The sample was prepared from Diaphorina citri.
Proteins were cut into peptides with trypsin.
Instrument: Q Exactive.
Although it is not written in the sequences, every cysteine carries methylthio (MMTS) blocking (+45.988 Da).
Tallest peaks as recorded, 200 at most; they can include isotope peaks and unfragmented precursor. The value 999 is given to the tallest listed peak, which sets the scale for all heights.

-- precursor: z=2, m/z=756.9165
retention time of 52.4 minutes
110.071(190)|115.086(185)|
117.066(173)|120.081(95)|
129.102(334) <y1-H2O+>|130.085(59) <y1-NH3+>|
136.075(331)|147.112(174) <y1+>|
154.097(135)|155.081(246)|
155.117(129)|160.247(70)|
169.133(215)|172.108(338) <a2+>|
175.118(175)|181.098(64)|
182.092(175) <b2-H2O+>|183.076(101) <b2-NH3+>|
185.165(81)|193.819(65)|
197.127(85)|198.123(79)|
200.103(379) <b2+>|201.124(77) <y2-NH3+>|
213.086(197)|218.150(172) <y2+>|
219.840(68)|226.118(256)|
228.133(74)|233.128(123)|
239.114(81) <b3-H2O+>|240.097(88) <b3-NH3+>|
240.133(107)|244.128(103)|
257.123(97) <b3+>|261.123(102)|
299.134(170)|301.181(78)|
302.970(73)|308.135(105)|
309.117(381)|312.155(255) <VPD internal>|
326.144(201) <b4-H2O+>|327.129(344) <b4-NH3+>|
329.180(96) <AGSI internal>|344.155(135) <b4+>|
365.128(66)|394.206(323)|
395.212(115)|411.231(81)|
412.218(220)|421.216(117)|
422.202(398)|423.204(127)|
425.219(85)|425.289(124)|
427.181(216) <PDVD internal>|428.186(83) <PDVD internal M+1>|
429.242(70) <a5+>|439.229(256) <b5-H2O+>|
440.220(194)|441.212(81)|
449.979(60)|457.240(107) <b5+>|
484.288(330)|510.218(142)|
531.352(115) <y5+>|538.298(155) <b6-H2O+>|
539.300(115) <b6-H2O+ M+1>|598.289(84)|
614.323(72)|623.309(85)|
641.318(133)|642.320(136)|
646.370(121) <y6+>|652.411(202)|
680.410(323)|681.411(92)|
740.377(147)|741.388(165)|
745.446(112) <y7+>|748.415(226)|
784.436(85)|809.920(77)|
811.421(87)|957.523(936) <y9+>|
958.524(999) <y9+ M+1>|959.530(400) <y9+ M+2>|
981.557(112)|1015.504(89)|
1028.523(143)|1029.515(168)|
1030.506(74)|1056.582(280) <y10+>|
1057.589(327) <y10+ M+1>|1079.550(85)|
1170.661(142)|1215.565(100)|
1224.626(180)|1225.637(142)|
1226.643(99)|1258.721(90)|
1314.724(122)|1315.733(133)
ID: QAGSIVPDVDTLVAK [99%]
Modifications: none
Molecular formula: C66H113N17O23
Explained intensity: 42%
Bond coverage: 10 of 14
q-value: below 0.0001
Organism: Diaphorina citri
Measured neutral mass: 1511.818 Da
Order taken from the database: Q1-A2, P7-D8, T11-V13